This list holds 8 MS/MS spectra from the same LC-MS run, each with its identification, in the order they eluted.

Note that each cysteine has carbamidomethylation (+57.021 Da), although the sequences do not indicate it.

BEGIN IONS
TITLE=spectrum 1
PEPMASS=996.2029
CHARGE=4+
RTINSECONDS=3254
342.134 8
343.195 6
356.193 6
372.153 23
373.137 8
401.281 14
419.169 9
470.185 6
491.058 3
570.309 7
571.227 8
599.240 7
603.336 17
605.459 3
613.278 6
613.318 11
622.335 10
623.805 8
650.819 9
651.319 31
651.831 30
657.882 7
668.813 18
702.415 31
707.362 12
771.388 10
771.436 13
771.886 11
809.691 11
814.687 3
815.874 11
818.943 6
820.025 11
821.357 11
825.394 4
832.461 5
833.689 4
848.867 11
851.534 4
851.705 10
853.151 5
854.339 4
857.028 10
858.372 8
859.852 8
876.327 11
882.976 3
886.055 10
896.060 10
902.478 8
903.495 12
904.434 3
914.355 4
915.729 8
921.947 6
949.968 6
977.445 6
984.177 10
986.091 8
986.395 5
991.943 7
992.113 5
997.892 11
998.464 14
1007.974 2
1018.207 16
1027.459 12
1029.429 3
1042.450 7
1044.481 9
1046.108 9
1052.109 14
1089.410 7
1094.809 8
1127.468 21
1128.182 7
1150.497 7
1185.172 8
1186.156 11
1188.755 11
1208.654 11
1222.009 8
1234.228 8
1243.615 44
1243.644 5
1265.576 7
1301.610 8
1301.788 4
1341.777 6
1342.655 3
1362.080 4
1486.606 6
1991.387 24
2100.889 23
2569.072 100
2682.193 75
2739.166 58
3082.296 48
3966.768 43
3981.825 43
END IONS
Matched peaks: 401.281 = y3 +LIR | 603.336 = y5 +DS | 702.415 = y6 +V | 902.478 = y8 +AE | 1243.615 = y11 +PDE | 650.819 = y12++ +G | 707.362 = y13++ +L | 771.388 = y14++ +Q | 949.968 = y18++ | 343.195 = b3 +KVD | 848.867 = b14++ | 1042.450 = b17++ +EEE | 2569.072 = b22 | 857.028 = b22+++ | 2682.193 = b23 +L | 2739.166 = b24 +G | 1027.459 = b27+++ +PDE | 613.318 = y11-H2O++ | 991.943 = p-NH3++++ | 1991.387 = p++ | 356.193 = int NQL | 373.137 = int EEGG | 771.886 = y14++ 13C
Match: KVDVDEYDENKFVDEEEGGENQLGPDEAEVDSLIR [0.90]
Mass error: -2.5 ppm | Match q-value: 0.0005

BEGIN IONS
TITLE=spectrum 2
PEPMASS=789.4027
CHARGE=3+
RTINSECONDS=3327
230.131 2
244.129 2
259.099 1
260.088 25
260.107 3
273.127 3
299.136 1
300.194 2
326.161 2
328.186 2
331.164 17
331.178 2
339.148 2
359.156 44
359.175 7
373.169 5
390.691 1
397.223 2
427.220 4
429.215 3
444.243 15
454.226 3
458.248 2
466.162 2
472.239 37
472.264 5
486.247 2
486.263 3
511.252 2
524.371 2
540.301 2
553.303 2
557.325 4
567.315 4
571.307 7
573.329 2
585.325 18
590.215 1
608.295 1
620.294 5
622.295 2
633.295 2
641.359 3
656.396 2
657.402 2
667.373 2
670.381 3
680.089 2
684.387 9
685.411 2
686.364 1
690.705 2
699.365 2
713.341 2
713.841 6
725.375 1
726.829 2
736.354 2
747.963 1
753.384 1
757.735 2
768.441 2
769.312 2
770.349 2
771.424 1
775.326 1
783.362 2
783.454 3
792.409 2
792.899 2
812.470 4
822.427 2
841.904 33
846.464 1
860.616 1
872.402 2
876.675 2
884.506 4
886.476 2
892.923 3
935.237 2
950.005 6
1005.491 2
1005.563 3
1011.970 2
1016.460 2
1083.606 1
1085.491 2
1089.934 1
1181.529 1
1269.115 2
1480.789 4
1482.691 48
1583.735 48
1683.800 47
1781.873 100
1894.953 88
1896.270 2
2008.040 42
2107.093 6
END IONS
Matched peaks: 622.295 = y5 | 620.294 = y11++ | 713.341 = y12++ +W | 1482.691 = y13 +G | 1583.735 = y14 +T | 841.904 = y15++ +V | 1781.873 = y16 +V | 1894.953 = y17 +I | 2008.040 = y18 +I | 2107.093 = y19 +V | 260.088 = b3 +SGD | 359.156 = b4 +V | 472.239 = b5 +I | 585.325 = b6 +I | 684.387 = b7 +V | 783.454 = b8 +V | 884.506 = b9 +T | 783.362 = y14-H2O++ | 454.226 = b5-H2O | 567.315 = b6-H2O | 444.243 = a5 | 557.325 = a6 | 656.396 = a7 | 299.136 = int PGSG | 328.186 = int DVI
Match: SGDVIIVVTGWRPGSGYTNTMR [0.90]
Mass error: +0.6 ppm | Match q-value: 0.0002

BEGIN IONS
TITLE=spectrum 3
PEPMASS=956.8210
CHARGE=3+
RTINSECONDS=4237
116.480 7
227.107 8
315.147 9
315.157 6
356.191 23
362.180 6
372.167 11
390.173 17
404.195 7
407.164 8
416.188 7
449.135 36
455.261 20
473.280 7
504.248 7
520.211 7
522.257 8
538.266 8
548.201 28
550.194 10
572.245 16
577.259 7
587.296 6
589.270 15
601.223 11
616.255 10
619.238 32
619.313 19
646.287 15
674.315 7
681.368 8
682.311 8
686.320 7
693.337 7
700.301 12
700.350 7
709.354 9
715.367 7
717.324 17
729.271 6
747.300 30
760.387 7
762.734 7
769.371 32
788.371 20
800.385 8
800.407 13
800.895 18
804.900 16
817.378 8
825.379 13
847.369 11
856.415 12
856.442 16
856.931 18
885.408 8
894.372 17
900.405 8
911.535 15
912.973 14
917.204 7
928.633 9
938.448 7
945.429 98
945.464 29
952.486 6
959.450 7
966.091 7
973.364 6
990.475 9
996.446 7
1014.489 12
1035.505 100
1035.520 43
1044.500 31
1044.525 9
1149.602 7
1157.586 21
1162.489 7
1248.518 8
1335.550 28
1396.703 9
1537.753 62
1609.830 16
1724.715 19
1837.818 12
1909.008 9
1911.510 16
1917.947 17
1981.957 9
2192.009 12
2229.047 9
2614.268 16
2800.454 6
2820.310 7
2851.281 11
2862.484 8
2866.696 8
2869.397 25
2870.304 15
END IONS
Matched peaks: 522.257 = y4 | 619.313 = y5 +P | 945.429 = y8 +PDN | 1044.500 = y9 +V | 1157.586 = y10 +I | 356.191 = b3 +NIQ | 455.261 = b4 +V | 900.405 = b8 | 504.248 = y4-H2O | 682.311 = b6-NH3
Match: NIQVDESNILTWQGLIVPDNPPYDK [0.90]
Mass error: +2.4 ppm | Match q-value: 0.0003

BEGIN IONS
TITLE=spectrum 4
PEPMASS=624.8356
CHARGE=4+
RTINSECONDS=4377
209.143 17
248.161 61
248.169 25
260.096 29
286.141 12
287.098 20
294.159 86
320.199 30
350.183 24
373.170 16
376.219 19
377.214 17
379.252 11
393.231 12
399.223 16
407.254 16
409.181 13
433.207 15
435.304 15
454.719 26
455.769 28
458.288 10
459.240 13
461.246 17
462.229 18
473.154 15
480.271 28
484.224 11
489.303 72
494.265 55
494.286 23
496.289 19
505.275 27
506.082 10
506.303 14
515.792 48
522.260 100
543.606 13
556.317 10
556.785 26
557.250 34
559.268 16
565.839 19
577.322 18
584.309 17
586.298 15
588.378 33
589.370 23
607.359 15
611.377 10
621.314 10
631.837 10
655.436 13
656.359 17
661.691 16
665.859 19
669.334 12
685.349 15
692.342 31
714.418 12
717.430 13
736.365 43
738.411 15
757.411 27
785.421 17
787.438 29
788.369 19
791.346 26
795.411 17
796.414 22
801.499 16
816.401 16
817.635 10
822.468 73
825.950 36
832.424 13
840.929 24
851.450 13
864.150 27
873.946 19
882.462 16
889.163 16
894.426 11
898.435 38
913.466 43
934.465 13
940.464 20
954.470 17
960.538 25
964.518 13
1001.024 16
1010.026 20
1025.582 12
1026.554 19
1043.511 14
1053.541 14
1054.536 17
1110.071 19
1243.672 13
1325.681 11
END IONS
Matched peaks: 248.161 = y2 +TK | 376.219 = y4 +GA | 489.303 = y5 +I | 588.378 = y6 +V | 822.468 = y8 +SF | 480.271 = y9++ +H | 515.792 = y10++ +A | 377.214 = y11+++ +V | 1243.672 = y12 +N | 665.859 = y13++ +S | 399.223 = b4 | 1053.541 = b10 | 717.430 = y7-H2O | 556.317 = y11-H2O++ | 787.438 = y15-NH3++ | 286.141 = int DLG | 294.159 = int GVH | 409.181 = int HVDG | 433.207 = int DGFI | 1054.536 = b10 13C
Match: IDLGVHVDGFISNVAHSFVIGATK [0.99]
Mass error: -1.6 ppm | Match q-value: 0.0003

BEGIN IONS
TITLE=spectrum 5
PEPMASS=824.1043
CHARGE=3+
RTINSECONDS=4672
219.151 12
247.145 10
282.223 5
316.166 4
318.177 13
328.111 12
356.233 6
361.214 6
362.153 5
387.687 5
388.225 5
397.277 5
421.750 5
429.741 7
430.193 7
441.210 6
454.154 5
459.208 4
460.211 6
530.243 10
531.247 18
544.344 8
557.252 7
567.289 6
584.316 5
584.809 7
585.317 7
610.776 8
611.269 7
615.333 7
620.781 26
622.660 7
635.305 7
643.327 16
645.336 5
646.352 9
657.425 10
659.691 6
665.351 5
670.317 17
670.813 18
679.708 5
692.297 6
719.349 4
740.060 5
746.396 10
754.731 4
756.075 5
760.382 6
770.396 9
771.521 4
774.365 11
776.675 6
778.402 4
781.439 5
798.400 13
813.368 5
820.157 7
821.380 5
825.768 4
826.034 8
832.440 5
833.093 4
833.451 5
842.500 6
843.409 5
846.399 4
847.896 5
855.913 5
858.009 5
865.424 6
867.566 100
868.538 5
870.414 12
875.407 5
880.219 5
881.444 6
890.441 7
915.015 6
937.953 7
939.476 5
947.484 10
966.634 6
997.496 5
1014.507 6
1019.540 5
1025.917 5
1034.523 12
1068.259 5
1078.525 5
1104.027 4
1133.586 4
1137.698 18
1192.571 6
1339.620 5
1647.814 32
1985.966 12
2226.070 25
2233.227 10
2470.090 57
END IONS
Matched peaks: 318.177 = y3 +GNK | 544.344 = y5 +IL | 657.425 = y6 +L | 867.566 = y8 +PI | 966.634 = y9 +V | 1137.698 = y11 +GN | 459.208 = b4 | 530.243 = b5 +A | 643.327 = b6 +L | 774.365 = b7 +M | 875.407 = b8 +T | 615.333 = a6 | 316.166 = int ALM | 397.277 = int LILG
Match: TELDALMTDETIGNVPILILGNK [0.99]
Mass error: -5.1 ppm | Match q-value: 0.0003
Further peaks fit a co-eluting peptide: FVAYYHVGSSEVVSDSVWVDVK (3+), giving 247.145 = b2 | 646.352 = y5 | 947.484 = y8 | 1133.586 = y10 | 1339.620 = b12 | 2226.070 = y20

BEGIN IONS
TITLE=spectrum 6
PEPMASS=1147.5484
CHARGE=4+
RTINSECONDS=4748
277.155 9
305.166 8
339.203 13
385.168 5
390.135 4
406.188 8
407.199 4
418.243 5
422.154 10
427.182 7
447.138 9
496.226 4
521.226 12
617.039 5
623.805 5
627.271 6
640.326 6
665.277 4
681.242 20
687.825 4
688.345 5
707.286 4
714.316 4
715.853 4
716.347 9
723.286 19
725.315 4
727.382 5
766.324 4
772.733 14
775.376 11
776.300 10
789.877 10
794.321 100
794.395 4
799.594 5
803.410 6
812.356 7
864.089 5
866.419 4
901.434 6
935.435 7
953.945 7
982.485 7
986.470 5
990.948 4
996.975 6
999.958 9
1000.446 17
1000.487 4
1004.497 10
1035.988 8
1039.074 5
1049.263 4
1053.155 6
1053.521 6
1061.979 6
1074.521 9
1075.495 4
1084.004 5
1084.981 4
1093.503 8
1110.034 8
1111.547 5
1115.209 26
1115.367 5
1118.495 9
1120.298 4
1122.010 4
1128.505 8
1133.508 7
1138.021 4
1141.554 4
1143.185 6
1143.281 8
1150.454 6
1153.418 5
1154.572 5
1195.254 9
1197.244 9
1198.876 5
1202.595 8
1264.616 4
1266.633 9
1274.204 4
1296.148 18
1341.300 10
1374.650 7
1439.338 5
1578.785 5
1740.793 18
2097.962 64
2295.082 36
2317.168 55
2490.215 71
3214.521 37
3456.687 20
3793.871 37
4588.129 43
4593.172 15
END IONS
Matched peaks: 640.326 = y11++ | 996.975 = y17++ | 1053.521 = y18++ +L | 772.733 = y20+++ +PL | 2490.215 = y22 +SS | 1053.155 = y27+++ | 3214.521 = y28 +G | 1195.254 = y31+++ +QLK | 3793.871 = y33 +PL | 277.155 = b2 +IY | 521.226 = b4 +ED | 723.286 = b6 +SD | 794.321 = b7 +A | 715.853 = b13++ | 935.435 = b16++ +FYE | 999.958 = b17++ +E | 2097.962 = b18 +V | 776.300 = b7-H2O | 990.948 = b17-H2O++ | 1084.004 = b19-H2O++ | 766.324 = a7 | 1143.281 = p-NH3++++ | 339.203 = int PLQ | 422.154 = int YEE | 447.138 = int EDSD
Match: IYEDSDAPLQLKGFYEEVSSPLLSEVNFHYPDNTVNSLTR [0.90]
Mass error: -10.5 ppm | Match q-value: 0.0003

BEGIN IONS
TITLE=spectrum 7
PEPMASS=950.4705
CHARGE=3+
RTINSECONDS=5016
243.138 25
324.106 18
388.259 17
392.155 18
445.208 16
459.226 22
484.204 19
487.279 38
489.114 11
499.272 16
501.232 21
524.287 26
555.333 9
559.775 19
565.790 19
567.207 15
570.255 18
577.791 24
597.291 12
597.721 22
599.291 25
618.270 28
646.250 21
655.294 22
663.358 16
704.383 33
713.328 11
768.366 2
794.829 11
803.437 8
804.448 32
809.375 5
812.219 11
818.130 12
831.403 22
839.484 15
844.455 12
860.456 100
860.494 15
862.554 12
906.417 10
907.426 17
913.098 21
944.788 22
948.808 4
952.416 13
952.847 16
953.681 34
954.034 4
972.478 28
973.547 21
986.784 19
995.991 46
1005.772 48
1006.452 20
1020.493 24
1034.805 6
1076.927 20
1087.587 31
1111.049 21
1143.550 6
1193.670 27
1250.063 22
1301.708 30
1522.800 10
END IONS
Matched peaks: 803.437 = y7 | 860.456 = y8 +G | 973.547 = y9 +I | 487.279 = y9++ | 1087.587 = y10 +N | 1301.708 = y12 +LT | 501.232 = b5 | 499.272 = y4-NH3 | 484.204 = b5-NH3 | 597.291 = b6-NH3 | 944.788 = p-NH3+++
Match: LGSENLTQQWEDFLTNIGTSVQNVR [0.90]
Mass error: -3.3 ppm | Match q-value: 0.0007

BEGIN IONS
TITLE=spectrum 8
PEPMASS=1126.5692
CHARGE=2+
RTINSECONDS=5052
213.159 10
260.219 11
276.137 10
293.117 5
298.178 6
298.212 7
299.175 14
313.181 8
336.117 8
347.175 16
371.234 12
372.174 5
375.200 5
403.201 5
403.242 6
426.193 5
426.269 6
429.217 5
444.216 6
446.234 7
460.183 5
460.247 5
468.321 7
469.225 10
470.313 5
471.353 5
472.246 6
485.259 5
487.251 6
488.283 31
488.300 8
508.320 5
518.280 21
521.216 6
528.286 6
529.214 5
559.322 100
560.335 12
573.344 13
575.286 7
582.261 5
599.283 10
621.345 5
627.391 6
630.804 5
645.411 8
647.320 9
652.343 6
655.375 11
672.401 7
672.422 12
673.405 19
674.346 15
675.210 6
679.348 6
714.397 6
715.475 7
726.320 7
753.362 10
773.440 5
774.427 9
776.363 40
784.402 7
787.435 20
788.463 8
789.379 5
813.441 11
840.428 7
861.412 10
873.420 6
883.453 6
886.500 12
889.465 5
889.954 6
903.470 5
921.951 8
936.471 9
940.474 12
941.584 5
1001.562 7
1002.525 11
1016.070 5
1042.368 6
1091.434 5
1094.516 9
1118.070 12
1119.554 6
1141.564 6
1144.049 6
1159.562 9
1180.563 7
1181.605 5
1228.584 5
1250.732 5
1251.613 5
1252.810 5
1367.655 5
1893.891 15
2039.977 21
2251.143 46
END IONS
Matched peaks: 518.280 = y4 | 647.320 = y5 +E | 776.363 = y6 +E | 1180.563 = y10 | 1251.613 = y11 +A | 2039.977 = y18 | 213.159 = b2 +LV | 1001.562 = b9 | 371.234 = y3-H2O | 470.313 = b4-H2O | 528.286 = b10-NH3++ | 1118.070 = p-NH3++
Match: LVFKALDVDASGFIEEEELK [0.90]
Mass error: -17.1 ppm | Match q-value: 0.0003

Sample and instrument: The peptides result from digestion with trypsin. Mass spectrometer: timsTOF Pro.